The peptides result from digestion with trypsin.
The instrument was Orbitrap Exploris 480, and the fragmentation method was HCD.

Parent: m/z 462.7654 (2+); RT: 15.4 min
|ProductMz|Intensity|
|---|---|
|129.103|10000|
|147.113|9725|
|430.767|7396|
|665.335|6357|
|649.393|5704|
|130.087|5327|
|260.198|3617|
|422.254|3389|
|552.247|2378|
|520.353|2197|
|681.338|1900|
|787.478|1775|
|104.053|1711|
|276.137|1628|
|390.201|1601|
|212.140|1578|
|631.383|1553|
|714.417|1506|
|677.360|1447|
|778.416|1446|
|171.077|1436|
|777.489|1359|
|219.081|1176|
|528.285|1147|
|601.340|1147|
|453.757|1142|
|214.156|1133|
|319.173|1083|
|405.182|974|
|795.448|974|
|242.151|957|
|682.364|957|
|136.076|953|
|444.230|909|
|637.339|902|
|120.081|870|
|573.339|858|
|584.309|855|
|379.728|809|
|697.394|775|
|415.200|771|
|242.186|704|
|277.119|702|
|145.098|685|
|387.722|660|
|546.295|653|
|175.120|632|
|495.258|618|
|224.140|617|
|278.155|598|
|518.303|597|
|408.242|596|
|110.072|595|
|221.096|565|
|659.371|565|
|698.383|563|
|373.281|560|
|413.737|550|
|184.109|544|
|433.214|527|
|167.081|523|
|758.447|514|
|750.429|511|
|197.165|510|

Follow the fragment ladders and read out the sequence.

For precursor m/z 462.7654 and charge 2+: neutral mass 923.516 Da.

Starting from water plus a proton (19.018), the y series reads from the C-terminus:
y1 147.113: +128.095 = K
y2 260.198: +113.085 = L/I
y3 373.281: +113.083 = L/I
y4 520.353: +147.072 = F
y5 649.393: +129.040 = E
y6 777.489: +128.096 = K
Difference between MH+ and the last y ion: 147.03 = M(+15.99)

b ladder (N-terminus first), start = proton (1.007):
b2 276.137: +275.130 = possibly F + Q, or K + M(+15.99) (order not shown)
b3 405.182: +129.045 = E
b4 552.247: +147.065 = F
b5 665.335: +113.088 = L/I
b6 778.416: +113.081 = L/I
(MH+ - H2O) less the final b ion: 128.10 = K

The matching peptide is M[+15.9949]KEFIIK; 923.515 Da is its calculated mass. The mass differences alone cannot distinguish L from I.

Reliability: near certain
Peak annotations: 147.11 is y1 | 260.20 is y2 | 373.28 is y3 | 520.35 is y4 | 649.39 is y5 | 777.49 is y6 | 276.14 is b2 | 405.18 is b3 | 552.25 is b4 | 665.34 is b5 | 778.42 is b6 | 129.10 is y1-H2O | 130.09 is y1-NH3 | 242.19 is y2-H2O | 631.38 is y5-H2O | 212.14 is b2-CH4SO | 601.34 is b5-CH4SO | 714.42 is b6-CH4SO | 637.34 is a5 | 750.43 is a6 | 430.77 is precursor-CH4SO 2+ | 453.76 is precursor-H2O 2+ | 277.12 is internal EF | 390.20 is internal EFI | 104.05 is imm(M) | 120.08 is imm(F)